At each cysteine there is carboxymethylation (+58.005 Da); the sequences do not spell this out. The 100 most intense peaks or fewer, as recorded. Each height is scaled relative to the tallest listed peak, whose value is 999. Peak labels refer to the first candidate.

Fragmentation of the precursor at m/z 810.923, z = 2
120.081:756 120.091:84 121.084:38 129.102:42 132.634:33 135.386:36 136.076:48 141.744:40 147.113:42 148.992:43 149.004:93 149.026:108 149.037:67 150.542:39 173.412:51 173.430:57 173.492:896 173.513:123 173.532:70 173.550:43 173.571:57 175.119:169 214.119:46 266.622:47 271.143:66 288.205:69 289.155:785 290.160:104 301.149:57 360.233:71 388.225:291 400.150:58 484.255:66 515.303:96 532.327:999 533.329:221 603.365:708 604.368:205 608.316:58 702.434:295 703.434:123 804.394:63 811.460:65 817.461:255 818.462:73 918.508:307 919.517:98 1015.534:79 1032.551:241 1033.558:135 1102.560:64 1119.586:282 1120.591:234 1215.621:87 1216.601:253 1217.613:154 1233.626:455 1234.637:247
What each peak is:
175.12 → y1
288.21 → y2
532.33 → y4
603.37 → y5
702.43 → y6
817.46 → y7
918.51 → y8
1032.55 → y9
1119.59 → y10
1233.63 → y11
289.16 → b2
388.23 → b3
804.39 → b7
515.30 → y4-NH3
1015.53 → y9-NH3
1102.56 → y10-NH3
1215.62 → y11-H2O
1216.60 → y11-NH3
608.32 → y11-H2O²⁺
271.14 → b2-H2O
484.26 → b4-H2O
360.23 → a3
214.12 → internal VN
120.08 → immonium F
121.08 → immonium F M+1
290.16 → b2 M+1
533.33 → y4 M+1
604.37 → y5 M+1
703.43 → y6 M+1
818.46 → y7 M+1
919.52 → y8 M+1
1033.56 → y9 M+1
1120.59 → y10 M+1
1217.61 → y11-NH3 M+1
1234.64 → y11 M+1
Matches:
1. (fo)-IFVNSNTDVAPFLR 85%
Modifications: formylation on the N-terminus; Calculated mass: 1619.8308 Da; Neutral mass: 1619.831 Da; Order taken from the database: I1-F2, P11-F12

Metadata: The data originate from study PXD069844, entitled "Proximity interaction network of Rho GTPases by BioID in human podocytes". Origin (species): Homo sapiens. Doxycycline-induced BirA-Rho GTPase, 50 uM biotin 16 h, RIPA lysis, streptavidin pulldown, gel stacking band, trypsin digestion, nanoLC 3 h gradient, Orbitrap Fusion HCD, Mascot search. Recorded for this sample: material: immortalized podocytes, streptavidin pulldown. Peptides were generated by digestion with trypsin. Source instrument: Orbitrap Fusion.